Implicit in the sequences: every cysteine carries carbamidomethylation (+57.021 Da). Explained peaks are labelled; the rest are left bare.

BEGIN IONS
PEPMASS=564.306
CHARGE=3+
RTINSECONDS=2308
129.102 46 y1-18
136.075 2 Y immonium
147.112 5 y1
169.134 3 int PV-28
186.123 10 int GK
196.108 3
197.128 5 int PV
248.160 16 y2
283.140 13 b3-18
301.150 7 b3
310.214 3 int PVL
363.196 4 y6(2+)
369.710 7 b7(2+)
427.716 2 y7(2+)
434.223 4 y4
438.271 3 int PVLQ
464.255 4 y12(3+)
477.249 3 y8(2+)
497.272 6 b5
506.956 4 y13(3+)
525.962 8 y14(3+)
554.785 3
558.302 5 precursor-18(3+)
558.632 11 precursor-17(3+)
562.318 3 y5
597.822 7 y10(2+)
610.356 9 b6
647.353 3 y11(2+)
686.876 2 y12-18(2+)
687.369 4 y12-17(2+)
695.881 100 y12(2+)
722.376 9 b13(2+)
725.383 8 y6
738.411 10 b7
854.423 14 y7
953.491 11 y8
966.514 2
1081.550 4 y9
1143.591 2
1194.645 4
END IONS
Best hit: DGKPVLQVEYKGETK
Chance of being right: 0.99
Not ruled out: n/a
Molecular formula: C75H123N19O25
Theoretical neutral mass: 1689.8938 Da
Intensity explained: 96%
Backbone bonds with an ion: 13 of 14
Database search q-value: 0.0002
Protein match: Probable heat shock protein ssa2 (ssa2, O59855)
Location: 96-110
Species: Schizosaccharomyces pombe
Measured neutral mass: 1689.896 Da

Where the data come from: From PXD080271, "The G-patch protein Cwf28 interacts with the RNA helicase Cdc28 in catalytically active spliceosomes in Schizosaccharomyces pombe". The sample was obtained from Schizosaccharomyces pombe. Sample conditions: strain: h- cwf28-TAP::KanMX4; genotype: Cwf28 C-terminally TAP-tagged; material: tandem affinity purification eluate from cells; treatment: bait: Cwf28-TAP; medium: YE + 5S, 32 °C; extract: tandem affinity purification, tryptic digest. Digestion: trypsin. Fragmentation was carried out by HCD, with LTQ Orbitrap Elite as the instrument.